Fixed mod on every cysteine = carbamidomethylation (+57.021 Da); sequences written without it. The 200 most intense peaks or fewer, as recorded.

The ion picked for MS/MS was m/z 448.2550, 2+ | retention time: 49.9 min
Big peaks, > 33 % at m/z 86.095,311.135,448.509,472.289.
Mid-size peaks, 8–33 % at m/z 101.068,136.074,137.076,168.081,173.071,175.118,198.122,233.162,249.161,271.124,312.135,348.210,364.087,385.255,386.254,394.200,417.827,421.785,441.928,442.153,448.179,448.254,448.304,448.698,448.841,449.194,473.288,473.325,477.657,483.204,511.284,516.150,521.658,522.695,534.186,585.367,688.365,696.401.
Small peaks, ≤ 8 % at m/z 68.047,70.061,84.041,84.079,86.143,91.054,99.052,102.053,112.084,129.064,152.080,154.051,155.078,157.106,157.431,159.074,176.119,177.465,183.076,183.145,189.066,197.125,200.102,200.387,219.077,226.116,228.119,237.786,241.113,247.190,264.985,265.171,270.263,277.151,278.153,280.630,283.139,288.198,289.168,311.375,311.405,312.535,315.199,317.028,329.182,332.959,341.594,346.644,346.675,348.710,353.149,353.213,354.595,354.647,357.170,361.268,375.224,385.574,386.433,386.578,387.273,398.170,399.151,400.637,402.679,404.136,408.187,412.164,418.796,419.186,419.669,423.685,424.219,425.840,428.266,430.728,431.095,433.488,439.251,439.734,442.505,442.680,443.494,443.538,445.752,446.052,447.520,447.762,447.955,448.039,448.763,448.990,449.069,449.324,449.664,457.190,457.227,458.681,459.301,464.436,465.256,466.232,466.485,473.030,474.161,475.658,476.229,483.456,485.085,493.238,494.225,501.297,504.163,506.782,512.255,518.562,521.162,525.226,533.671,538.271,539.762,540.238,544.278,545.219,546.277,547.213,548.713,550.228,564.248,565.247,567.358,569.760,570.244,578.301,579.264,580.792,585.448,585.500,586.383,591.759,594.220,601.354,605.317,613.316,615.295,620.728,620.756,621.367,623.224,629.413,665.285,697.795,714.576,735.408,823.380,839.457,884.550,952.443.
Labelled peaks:
* 175.12 = y1
* 288.20 = y2
* 385.26 = y3
* 472.29 = y4
* 585.37 = y5
* 183.08 = b2
* 311.14 = b3
* 424.22 = b4
* 567.36 = y5-H2O
* 696.40 = y6-NH3
* 348.21 = y6-H2O(2+)
* 493.24 = b5-H2O
* 494.23 = b5-NH3
* 283.14 = a3
* 439.25 = p-H2O(2+)
* 439.73 = p-NH3(2+)
* 448.25 = p(2+)
* 329.18 = internal-QLS
* 86.10 = imm(L/I)
* 348.71 = y6-H2O(2+)+i
* 386.25 = y3+i
* 473.29 = y4+i
Potential peptides:
1) [-17.0265]-QAQLSPLR (99%)
Modifications: cyclisation to pyroglutamate on the N-terminus
Precursor error: +3.5 ppm
Backbone bonds with an ion: 6 of 7
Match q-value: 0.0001
Residues whose order the peaks leave open: Q1-A2

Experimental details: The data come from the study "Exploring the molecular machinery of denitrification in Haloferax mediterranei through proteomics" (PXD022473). The sample was prepared from Haloferax mediterranei ATCC 33500. Sample details: strain: R-4 (ATCC 33500); material: membrane fraction (detergent micelles); genotype: wild type; treatment: anaerobic with 50 mM nitrate (denitrifying); time: 6 days anaerobic incubation; medium: 20% salt water with 0.5% yeast extract; extract: Triton X-100 solubilised membrane proteins; method: reversed-phase peptide LC, positive ESI QTOF, Auto MS/MS. Digested with trypsin. Ion dissociation was performed by CID.